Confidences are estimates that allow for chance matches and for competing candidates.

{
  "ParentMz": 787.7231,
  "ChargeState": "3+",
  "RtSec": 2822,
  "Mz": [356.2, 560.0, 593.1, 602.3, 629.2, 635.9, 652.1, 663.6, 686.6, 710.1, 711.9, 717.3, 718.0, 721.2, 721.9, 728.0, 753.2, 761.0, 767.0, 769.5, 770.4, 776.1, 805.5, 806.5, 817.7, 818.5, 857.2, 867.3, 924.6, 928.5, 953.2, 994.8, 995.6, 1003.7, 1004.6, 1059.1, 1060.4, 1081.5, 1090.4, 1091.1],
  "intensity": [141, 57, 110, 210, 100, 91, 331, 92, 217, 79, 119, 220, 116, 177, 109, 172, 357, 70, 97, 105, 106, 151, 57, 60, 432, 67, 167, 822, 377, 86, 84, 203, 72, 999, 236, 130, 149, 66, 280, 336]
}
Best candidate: LAGKPTHVNVSVVMAEVDGTC[Propionamide]Y, probability 0.90
Formula: C102H165N27O33S2; Monoisotopic mass: 2360.1505 Da; Precursor mass error: -1.3 ppm; Cleavages seen: 11 of 21; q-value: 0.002; From protein: Isoform 1 of Immunoglobulin heavy constant alpha 1 (IGHA1, P01876-1); Residues: 332-353; Taxon: Homo sapiens
Assigned peaks: 1003.7 b20^2 | 867.3 b17^2 | 817.7 b16^2 | 924.6 b18^2 | 753.2 b15^2 | 652.1 b13^2 | 1090.4 b21^2 | 717.3 b14^2 | 602.3 b12^2 | 728.0 y6 | 857.2 y7 | 1060.4 y19^2 | 356.2 y2 | 1059.1 y9 | 593.1 b12-H2O^2 | 629.2 y5 | 953.2 b19^2 | 710.1 y6-H2O | 1081.5 b21-H2O^2

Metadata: This sample is of Homo sapiens origin. Sample conditions: run type: fraction series; strain: OECM-1 and SCC4 cell lysate (mixed); material: antigens immunoprecipitated with salivary IgA; treatment: pull-down with pooled salivary IgA (peptide M beads); extract: SDS-PAGE in-gel tryptic digest; fraction: gel slice 06. Peptides were generated by digestion with trypsin. Acquisition details: instrument LTQ Orbitrap XL, fragmentation CID. Low-resolution MS/MS; allow 0.5 m/z on fragment masses.